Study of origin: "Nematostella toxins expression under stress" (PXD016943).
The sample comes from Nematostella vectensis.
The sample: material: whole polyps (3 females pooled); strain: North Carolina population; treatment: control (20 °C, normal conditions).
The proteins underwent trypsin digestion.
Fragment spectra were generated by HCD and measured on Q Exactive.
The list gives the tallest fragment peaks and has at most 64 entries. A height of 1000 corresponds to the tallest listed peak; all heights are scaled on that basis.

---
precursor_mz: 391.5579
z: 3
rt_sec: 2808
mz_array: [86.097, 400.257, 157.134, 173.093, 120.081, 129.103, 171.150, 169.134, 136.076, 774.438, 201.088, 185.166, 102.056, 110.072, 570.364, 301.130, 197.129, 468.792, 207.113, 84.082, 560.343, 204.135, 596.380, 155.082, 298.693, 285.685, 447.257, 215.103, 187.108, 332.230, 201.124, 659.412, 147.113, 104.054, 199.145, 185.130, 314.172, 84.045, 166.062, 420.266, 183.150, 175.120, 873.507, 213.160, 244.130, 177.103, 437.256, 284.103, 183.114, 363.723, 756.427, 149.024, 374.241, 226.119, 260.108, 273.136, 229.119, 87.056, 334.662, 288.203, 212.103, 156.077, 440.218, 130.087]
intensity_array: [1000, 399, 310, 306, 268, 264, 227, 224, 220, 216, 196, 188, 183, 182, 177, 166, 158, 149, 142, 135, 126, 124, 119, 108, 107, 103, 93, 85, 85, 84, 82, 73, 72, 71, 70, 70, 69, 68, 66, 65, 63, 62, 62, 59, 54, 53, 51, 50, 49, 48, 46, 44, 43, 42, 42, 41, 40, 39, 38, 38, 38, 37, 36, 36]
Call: AEVVDVLDKGK
Confidence: 99%
Modified residues: none; Elemental formula: C51H89N13O18; Calculated monoisotopic mass: 1171.6449 Da; Mass error: +6.0 ppm; Explained intensity: 41%; From protein: Peroxisomal multifunctional enzyme type 2 (NEMVEDRAFT_v1g217427, A7STV7); Position in protein: 418-428; Precursor neutral mass: 1171.652 Da; Order taken from the database: A1-E2
Explained peaks: 84.045 -> imm. E-18 | 84.082 -> imm. K-17 | 86.097 -> imm. L/I | 102.056 -> imm. E | 129.103 -> y(1)-18 | 130.087 -> y(1)-17 | 147.113 -> y(1) | 173.093 -> a(2) | 187.108 -> y(2)-17 | 201.088 -> b(2) | 204.135 -> y(2) | 314.172 -> internal-VVD | 332.230 -> y(3) | 437.256 -> y(8)^2+ | 447.257 -> y(4) | 560.343 -> y(5) | 659.412 -> y(6) | 756.427 -> y(7)-18 | 774.438 -> y(7) | 873.507 -> y(8)